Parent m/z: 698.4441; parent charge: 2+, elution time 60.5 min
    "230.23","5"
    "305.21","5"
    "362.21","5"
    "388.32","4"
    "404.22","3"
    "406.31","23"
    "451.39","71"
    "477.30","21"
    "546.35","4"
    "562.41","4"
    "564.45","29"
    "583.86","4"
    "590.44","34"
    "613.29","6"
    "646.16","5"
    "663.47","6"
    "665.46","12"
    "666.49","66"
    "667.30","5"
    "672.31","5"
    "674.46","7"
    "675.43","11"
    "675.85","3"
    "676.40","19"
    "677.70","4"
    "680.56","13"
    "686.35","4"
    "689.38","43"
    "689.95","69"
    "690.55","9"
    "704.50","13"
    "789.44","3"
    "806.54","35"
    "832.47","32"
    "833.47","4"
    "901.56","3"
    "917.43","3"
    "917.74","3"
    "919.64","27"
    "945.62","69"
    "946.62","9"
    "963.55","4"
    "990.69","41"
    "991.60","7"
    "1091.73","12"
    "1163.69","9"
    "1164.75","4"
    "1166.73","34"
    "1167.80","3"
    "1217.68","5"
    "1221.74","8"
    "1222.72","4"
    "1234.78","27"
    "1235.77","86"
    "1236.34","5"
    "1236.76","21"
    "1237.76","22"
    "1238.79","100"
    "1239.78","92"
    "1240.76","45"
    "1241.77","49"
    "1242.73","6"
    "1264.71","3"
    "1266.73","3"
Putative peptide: (+304.21)-TALNQIK(+304.21) [99%]
PTMs: a TMTpro tag on the N-terminus and a TMTpro tag on K7 | Monoisotopic mass: 1394.8742 Da | Precursor error: -0.4 ppm | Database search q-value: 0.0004 | Protein match: Putative secreted hydrolase (KY5_0273, A0A291Q0N3) | Organism: Streptomyces formicae | Observed mass: 1394.874 Da | Stretches of unproven order: none
Annotated peaks:
- 451.39: y1
- 564.45: y2
- 806.54: y4
- 919.64: y5
- 990.69: y6
- 406.31: b1
- 477.30: b2
- 590.44: b3
- 704.50: b4
- 832.47: b5
- 945.62: b6
- 546.35: y2-H2O
- 674.46: y3-H2O
- 675.43: y3-NH3
- 789.44: y4-NH3
- 562.41: a3
- 676.40: a4
- 689.38: p-H2O²⁺
- 833.47: b5 13C
- 946.62: b6 13C
- 991.60: y6 13C

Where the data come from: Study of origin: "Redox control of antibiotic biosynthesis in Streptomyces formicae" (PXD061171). Species of origin: Streptomyces formicae. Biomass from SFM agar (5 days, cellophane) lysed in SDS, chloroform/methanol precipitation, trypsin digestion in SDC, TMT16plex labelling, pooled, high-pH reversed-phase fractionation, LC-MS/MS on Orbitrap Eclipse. Conditions of this sample: material: whole-cell biomass; medium: SFM agar; time: 5 days growth. Protein cleavage by trypsin. Instrument: Orbitrap Eclipse, CID. Fragment m/z values are accurate only to about 0.5.